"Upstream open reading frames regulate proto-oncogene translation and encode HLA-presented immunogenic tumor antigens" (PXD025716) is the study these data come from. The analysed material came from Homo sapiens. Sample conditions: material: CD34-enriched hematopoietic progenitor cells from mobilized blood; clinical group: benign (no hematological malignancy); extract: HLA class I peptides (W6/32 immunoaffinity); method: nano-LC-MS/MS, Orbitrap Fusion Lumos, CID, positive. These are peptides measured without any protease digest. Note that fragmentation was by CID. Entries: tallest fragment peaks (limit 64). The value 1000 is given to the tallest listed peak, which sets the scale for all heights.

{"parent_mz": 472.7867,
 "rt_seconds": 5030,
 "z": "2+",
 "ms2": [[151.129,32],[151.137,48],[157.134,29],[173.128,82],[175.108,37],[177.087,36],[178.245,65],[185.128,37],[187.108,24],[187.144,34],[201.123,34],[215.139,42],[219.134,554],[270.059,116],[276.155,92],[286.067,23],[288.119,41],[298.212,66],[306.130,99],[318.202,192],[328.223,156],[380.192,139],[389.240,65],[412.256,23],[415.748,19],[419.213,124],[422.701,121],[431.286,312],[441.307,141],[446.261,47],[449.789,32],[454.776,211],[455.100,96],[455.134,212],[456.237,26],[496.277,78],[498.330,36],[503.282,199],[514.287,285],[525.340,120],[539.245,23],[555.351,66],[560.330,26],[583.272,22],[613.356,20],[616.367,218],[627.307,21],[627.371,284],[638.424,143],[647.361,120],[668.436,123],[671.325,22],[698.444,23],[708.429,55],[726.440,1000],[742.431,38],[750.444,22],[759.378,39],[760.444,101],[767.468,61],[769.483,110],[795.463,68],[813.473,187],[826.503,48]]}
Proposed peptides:
1. AIISELVSI: 99%
Modified residues: none
Calculated monoisotopic mass: 943.5590 Da
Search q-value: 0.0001
Source protein: Eukaryotic translation initiation factor 4 gamma 2 (EIF4G2, P78344)
Position in protein: 650-658
Protein's organism: Homo sapiens
Neutral mass: 943.559 Da
Order taken from the database: A1-I2
Peaks accounted for: 726.440 b7; 219.134 y2; 431.286 y4; 514.287 b5; 627.371 b6; 318.202 y3; 813.473 b8; 647.361 y6; 760.444 y7; 496.277 b5-H2O; 795.463 b8-H2O; 298.212 b3; 708.429 b7-H2O; 742.431 y7-H2O; 185.128 b2; 201.123 y2-H2O; 157.134 a2; 560.330 y5; 187.108 internal VS; 698.444 a7